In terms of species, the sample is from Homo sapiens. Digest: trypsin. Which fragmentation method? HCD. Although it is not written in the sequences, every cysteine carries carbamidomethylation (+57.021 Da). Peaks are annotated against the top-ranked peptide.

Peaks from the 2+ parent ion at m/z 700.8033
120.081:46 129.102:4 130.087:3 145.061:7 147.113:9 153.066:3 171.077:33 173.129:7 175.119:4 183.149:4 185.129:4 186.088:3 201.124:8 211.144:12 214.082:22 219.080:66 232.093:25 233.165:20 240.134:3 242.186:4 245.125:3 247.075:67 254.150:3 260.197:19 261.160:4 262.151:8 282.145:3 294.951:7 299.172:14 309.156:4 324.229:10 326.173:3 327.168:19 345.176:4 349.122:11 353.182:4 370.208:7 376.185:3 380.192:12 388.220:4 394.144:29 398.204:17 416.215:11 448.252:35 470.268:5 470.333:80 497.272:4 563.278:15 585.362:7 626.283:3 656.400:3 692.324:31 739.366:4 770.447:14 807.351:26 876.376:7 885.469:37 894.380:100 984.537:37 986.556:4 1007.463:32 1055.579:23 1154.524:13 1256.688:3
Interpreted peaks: {"y1 +R": 175.119, "y2 +S": 262.151, "y4 +SV": 448.252, "y5 +D": 563.278, "y6 +E": 692.324, "y7 +D": 807.351, "y8 +S": 894.380, "y9 +L": 1007.463, "y10 +F": 1154.524, "b2 +DM": 247.075, "b3 +F": 394.144, "y2-17": 245.125, "y8-18": 876.376, "a2": 219.080, "int(LS-28)": 173.129, "int(LS)": 201.124, "int(FL-28)": 233.165, "int(FL)": 261.160, "F immonium": 120.081}
ID: DMFLSDEDSVSR
Confidence: 0.99
Theoretical neutral mass: 1399.5926 Da
Share of listed intensity explained: 50%
Bond coverage: 9 of 11
Protein's organism: Homo sapiens
Measured neutral mass: 1399.592 Da
Stretches of unproven order: D1-M2, S9-V10